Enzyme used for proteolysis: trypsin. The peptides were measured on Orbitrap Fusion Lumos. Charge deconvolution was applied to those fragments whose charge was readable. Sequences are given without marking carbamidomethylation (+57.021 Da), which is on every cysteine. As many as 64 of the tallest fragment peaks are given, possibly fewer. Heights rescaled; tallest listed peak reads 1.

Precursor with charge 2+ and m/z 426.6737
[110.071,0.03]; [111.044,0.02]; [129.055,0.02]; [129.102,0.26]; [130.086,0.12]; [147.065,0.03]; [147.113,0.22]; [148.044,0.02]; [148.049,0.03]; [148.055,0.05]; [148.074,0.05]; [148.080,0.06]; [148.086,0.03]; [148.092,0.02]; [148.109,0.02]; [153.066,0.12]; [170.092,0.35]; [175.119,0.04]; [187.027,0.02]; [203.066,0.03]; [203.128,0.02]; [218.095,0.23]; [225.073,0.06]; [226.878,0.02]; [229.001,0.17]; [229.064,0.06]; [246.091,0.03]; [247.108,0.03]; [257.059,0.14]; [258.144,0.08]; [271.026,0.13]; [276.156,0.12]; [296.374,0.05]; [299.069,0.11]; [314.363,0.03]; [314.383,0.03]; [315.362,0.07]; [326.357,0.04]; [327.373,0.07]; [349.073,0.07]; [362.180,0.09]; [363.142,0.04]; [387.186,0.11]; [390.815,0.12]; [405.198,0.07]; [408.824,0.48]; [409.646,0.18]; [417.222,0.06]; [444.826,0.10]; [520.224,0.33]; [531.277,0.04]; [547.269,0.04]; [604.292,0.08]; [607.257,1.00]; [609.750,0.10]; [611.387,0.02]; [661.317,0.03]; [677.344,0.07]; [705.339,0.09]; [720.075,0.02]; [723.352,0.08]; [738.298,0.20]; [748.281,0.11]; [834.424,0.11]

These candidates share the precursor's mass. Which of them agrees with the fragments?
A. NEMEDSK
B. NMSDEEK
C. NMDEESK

NMSDEEK, option B.

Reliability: 99%
Fragment ions:
- 607.26: y5+
- 520.22: y4+
- 129.10: y1-H2O+
- 218.10: a2+
- 147.11: y1+
- 738.30: y6+
- 130.09: y1-NH3+
- 276.16: y2+
- 387.19: y3-H2O+
- 258.14: y2-H2O+
- 405.20: y3+
- 229.06: b2-NH3+
- 246.09: b2+